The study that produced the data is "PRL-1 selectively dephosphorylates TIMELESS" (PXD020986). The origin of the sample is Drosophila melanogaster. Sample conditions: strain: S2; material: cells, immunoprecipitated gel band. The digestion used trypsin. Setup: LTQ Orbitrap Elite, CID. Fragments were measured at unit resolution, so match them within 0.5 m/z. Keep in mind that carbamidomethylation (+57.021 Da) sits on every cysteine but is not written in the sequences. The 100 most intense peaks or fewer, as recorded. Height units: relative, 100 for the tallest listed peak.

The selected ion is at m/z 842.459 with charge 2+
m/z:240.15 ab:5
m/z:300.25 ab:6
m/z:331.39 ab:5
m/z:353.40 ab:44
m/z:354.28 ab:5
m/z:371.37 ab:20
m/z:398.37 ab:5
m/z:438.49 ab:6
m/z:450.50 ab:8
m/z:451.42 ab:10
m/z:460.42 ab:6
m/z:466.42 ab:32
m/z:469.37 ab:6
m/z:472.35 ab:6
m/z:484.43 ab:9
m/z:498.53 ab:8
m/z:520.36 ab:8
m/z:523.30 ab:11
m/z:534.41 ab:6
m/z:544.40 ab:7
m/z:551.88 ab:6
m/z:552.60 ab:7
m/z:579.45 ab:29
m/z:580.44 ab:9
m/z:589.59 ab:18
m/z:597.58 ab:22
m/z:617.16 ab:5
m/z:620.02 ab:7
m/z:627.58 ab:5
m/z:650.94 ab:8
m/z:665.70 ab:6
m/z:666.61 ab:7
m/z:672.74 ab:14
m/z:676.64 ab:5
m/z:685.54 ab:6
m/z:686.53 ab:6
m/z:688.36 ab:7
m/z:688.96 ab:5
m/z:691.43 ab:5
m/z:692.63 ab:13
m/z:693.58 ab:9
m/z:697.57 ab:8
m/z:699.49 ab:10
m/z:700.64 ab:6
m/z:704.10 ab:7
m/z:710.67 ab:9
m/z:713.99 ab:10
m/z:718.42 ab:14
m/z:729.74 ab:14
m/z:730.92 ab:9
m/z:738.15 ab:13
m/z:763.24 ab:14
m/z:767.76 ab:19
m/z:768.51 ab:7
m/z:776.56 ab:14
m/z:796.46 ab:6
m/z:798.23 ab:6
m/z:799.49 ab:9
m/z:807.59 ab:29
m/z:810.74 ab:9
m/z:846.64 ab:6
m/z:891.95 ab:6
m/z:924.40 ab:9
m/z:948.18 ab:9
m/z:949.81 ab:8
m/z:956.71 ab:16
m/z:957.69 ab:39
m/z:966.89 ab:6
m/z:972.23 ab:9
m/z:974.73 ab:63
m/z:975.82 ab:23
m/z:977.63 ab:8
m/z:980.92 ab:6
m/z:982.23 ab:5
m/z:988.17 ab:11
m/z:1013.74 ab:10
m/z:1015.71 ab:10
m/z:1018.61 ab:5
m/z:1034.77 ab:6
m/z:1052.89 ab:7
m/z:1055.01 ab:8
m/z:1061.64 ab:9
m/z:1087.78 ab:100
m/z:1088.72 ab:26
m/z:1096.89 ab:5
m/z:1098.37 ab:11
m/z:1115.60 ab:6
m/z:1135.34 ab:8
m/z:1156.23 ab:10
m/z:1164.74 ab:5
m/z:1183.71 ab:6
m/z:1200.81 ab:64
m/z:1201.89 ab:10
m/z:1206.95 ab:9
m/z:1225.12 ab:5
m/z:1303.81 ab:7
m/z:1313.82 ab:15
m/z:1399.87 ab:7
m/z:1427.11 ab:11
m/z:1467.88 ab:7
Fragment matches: 331.39 [y3], 460.42 [y4], 589.59 [y5], 718.42 [y6], 846.64 [y7], 974.73 [y8], 1087.78 [y9], 1200.81 [y10], 1313.82 [y11], 1427.11 [y12], 371.37 [b3], 484.43 [b4], 597.58 [b5], 710.67 [b6], 966.89 [b8], 956.71 [y8-H2O], 957.69 [y8-NH3], 240.15 [b2-H2O], 353.40 [b3-H2O], 466.42 [b4-H2O], 579.45 [b5-H2O], 692.63 [b6-H2O], 949.81 [b8-NH3], 1206.95 [b10-H2O], 810.74 [a7], 975.82 [y8 isotope], 1088.72 [y9 isotope], 1201.89 [y10 isotope]
Ranked matches: {"EQLLLLQQEEELAK": "confident"}
Mods: none; Formula: C74H126N18O26; Intensity explained: 52%; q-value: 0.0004; Measured neutral mass: 1682.903 Da; Order taken from the database: E1-Q2, L12-K14